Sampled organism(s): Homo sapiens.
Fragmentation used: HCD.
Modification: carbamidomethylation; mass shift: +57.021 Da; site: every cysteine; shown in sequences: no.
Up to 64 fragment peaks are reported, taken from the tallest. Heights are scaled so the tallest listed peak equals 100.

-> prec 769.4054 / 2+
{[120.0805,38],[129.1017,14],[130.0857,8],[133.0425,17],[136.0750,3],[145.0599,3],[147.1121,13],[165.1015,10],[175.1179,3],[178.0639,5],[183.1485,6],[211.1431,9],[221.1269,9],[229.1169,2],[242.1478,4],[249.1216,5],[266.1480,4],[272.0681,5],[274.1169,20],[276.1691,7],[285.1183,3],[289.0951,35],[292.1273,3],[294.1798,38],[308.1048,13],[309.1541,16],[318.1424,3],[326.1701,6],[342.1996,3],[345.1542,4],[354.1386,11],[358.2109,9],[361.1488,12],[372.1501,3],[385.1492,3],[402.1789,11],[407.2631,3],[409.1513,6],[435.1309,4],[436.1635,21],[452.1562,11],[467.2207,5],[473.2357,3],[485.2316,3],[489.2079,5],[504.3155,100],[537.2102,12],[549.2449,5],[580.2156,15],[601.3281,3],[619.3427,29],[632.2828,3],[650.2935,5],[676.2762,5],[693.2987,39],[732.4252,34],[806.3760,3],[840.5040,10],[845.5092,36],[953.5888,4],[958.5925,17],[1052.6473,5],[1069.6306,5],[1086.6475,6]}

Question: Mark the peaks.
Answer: 504.32 y4+; 693.30 b5+; 120.08 Imm-F; 294.18 y2+; 845.51 y7+; 289.10 internal-CQ; 732.43 y6+; 619.34 y5+; 436.16 internal-FCQ; 274.12 b2-H2O+; 958.59 y8+; 133.04 Imm-C(cam); 580.22 b4+; 129.10 y1-H2O+; 308.10 internal-FC; 147.11 y1+; 402.18 internal-CQL; 452.16 b3+; 358.21 internal-PIF; 211.14 internal-PI; 130.09 y1-NH3+; 276.17 y2-H2O+; 1086.65 y9+; 326.17 internal-LDP; 183.15 internal-PI-CO; 1069.63 y9-NH3+; 676.28 b5-NH3+; 549.24 internal-FCQL; 242.15 internal-QL; 292.13 b2+; 806.38 b6+; 407.26 y3+; 473.24 internal-DPIF; 601.33 y5-H2O+; 342.20 internal-ILD; 145.06 b1+; 229.12 internal-LD

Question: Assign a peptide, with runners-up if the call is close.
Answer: (+43.01)-TFCQLILDPIFK
Confidence: 0.99

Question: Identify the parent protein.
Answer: Elongation factor 2 (EEF2, P13639), residues 288 to 299.

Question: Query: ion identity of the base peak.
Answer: The signal at m/z 504.3155 corresponds to y4+, namely the last 4 residues (PIFK), charge 1+.

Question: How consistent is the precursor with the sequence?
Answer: Since the calculated m/z is 769.4078, the error works out to -3.1 ppm.